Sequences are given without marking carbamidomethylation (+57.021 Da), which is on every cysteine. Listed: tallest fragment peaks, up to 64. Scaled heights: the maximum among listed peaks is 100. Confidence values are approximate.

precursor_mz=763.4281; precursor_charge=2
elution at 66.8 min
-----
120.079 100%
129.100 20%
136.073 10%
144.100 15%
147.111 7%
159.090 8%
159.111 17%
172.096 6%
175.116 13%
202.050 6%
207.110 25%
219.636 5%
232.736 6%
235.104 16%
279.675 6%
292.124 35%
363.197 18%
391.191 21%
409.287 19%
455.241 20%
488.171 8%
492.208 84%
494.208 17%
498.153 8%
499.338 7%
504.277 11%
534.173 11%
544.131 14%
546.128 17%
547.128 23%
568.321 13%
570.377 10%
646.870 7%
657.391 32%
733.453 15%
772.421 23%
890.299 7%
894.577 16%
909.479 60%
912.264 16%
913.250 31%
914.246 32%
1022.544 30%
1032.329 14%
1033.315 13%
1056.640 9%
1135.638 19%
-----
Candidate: SFGVLIHDQGIALR
Posterior probability: 99%
Alternative assignments: nothing close
PTMs: none | Calculated monoisotopic mass: 1524.8413 Da | Explained intensity: 44% | Protein match: 2-Cys peroxiredoxin BAS1, chloroplastic (BAS1, Q96291)
Fragment ions:
-----
120.079 100% Imm-F
129.100 20% ?
136.073 10% ?
144.100 15% ?
147.111 7% ?
159.090 8% ?
159.111 17% ?
172.096 6% ?
175.116 13% y1
202.050 6% ?
207.110 25% a2
219.636 5% ?
232.736 6% ?
235.104 16% b2
279.675 6% ?
292.124 35% b3
363.197 18% a4
391.191 21% b4
409.287 19% ?
455.241 20% y8^2
488.171 8% ?
492.208 84% ?
494.208 17% ?
498.153 8% ?
499.338 7% ?
504.277 11% b5
534.173 11% ?
544.131 14% ?
546.128 17% ?
547.128 23% ?
568.321 13% y10^2
570.377 10% ?
646.870 7% ?
657.391 32% y6
733.453 15% ?
772.421 23% y7
890.299 7% ?
894.577 16% ?
909.479 60% y8
912.264 16% ?
913.250 31% ?
914.246 32% ?
1022.544 30% ?
1032.329 14% ?
1033.315 13% ?
1056.640 9% ?
1135.638 19% y10
-----

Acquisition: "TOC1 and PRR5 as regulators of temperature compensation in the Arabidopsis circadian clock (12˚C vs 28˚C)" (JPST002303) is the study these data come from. Material from Arabidopsis thaliana was analysed. Enzymatic digestion was performed using trypsin. The measurements used Orbitrap Exploris 480 as the mass spectrometer and HCD for fragmentation.